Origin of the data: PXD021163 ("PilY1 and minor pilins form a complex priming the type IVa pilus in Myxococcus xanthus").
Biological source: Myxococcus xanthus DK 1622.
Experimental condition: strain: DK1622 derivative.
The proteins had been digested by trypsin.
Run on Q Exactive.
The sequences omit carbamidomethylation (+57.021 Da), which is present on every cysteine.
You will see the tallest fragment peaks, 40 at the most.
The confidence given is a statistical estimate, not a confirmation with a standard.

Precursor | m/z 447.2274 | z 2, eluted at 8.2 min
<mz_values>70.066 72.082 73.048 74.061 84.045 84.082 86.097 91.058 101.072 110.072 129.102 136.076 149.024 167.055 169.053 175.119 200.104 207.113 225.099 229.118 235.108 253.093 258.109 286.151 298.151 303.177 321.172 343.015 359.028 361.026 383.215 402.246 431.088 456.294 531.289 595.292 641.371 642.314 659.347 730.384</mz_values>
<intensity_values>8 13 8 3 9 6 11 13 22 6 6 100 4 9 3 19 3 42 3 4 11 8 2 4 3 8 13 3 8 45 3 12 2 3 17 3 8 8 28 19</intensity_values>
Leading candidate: YAQEVQR
Reliability: almost certain, 99%
Mods: none | Molecular formula: C38H60N12O13 | Error: -0.0 ppm | Bonds covered: 6 of 6 | Source protein: Uncharacterized protein (MXAN_3053, Q1D7W2) | Position in protein: 203-209 | Neutral mass: 892.440 Da
Labelled peaks:
| m/z | ion |
|---|---|
| 136.076 | Y immonium |
| 207.113 | a2 |
| 659.347 | y5 |
| 101.072 | Q immonium |
| 175.119 | y1 |
| 730.384 | y6 |
| 531.289 | y4 |
| 321.172 | y5-H2O++ |
| 72.082 | V immonium |
| 402.246 | y3 |
| 235.108 | b2 |
| 84.045 | E-H2O immonium |
| 303.177 | y2 |
| 642.314 | y5-NH3 |
| 286.151 | y2-NH3 |
| 229.118 | int EV |
| 200.104 | int AQ |
| 258.109 | int QE |